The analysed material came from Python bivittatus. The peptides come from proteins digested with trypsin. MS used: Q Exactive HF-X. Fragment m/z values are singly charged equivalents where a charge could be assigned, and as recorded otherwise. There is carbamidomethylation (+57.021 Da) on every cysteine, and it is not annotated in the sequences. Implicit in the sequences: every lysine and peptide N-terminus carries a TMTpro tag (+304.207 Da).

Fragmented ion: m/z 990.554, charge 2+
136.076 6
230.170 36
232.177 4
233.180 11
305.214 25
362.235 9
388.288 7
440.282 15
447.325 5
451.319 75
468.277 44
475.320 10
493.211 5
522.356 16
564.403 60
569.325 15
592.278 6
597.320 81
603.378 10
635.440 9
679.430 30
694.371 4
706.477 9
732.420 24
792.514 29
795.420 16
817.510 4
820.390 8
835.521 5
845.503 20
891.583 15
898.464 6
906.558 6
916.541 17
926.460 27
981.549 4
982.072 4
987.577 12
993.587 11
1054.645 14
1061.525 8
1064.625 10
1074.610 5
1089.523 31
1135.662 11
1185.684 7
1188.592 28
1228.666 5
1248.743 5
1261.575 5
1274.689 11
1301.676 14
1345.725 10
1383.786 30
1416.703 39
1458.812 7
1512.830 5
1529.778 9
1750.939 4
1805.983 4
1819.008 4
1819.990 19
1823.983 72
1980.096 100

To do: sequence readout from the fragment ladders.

The precursor ion at m/z 990.554 carries charge 2+, so its neutral mass is 1979.093 Da.

y fragments, read from the C-terminus, starting with one water and one proton (19.018):
y1 451.319: +432.301 = K(+304.21)
y2 564.403: +113.084 = L/I
y3 679.430: +115.027 = D
y4 792.514: +113.084 = L/I
y5 891.583: +99.069 = V
y6 1054.645: +163.062 = Y
y7 1185.684: +131.039 = M
y9 1383.786: +198.102 = possibly P + T (order not shown)
y10 1512.830: +129.044 = E
Gap from the last y ion to MH+: 467.27 = Y with the terminal +304.21

b ladder, read from the N-terminal end, beginning with a proton (1.007):
b1 468.277: +467.270 = Y with the terminal +304.21
b2 597.320: +129.043 = E
b3 694.371: +97.051 = P
b4 795.420: +101.049 = T
b5 926.460: +131.040 = M
b6 1089.523: +163.063 = Y
b7 1188.592: +99.069 = V
b8 1301.676: +113.084 = L/I
b9 1416.703: +115.027 = D
b10 1529.778: +113.075 = L/I
From the end of the b ladder to the whole peptide (MH+, less water): 432.31 = K(+304.21)

YEPTMYVLDIK matches; calculated mass 1979.093 Da. The masses do not tell L from I, so that choice is not read from the ladders.

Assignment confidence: 99%
Assigned peaks:
p	1980.096
b2	597.320
y1	451.319
y2	564.403
b1	468.277
b9	1416.703
b6	1089.523
y3	679.430
y9	1383.786
y4	792.514
b7	1188.592
b5	926.460
cleaved tag	305.214
b4	795.420
y5	891.583
a2	569.325
a1	440.282
y6	1054.645
b8	1301.676
b10	1529.778
a6	1061.525
y7	1185.684
internal PTMYV	592.278
Imm-Y	136.076
a5	898.464
y10	1512.830
internal PTMY	493.211
b3	694.371
p-H2O²⁺	981.549